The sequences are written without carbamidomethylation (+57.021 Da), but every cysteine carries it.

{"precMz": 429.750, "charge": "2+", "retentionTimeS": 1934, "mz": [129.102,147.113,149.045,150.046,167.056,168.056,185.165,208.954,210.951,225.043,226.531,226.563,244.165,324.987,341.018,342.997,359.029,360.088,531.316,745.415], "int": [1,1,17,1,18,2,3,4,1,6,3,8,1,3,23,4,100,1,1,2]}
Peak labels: 745.415 -> y7, 244.165 -> y2, 531.316 -> y5, 147.113 -> y1, 129.102 -> y1-H2O
Candidate: IDVLSSPK (prob. 0.90)
Modifications: none
Calculated monoisotopic mass: 857.4858 Da
Explained intensity: 3%
Bonds covered: 4 of 7

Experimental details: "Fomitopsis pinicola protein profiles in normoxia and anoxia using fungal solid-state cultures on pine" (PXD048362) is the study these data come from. The sample comes from Fomitopsis pinicola. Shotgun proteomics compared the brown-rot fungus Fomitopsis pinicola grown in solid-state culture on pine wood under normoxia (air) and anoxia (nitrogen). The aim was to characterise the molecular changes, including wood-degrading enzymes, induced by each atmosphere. The protease here was trypsin. Acquisition instrument: Orbitrap Exploris 480.